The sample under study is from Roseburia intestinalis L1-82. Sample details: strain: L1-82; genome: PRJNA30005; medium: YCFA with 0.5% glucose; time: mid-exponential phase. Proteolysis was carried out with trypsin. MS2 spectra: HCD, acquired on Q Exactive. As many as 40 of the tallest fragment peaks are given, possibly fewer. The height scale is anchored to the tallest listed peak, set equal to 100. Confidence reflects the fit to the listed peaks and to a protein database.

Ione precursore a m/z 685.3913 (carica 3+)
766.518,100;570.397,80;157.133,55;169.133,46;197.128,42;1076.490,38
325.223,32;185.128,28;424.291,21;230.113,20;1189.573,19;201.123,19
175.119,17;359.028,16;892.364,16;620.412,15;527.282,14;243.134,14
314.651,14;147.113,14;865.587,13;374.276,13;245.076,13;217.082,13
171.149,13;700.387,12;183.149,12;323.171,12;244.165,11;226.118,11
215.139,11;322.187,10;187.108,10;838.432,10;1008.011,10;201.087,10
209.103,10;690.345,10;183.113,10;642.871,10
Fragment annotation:
y7: 766.518
y5: 570.397
a2: 157.133
VP-CO internal: 169.133
VP internal: 197.128
b10: 1076.490
PVK internal: 325.223
b2: 185.128
VPVK internal: 424.291
b11: 1189.573
PVPVKV internal: 620.412
EI internal: 243.134
y1: 147.113
y8: 865.587
y3: 374.276
DE internal: 245.076
DE-CO internal: 217.082
EI-CO internal: 215.139
AE internal: 201.087
Shortlist:
1. AIAEGKFDDEIVPVPVKVK (fairly high, 90%)
Modified residues: none; Formula: C95H156N22O28; Precursor mass error: +3.0 ppm; Measured neutral mass: 2053.152 Da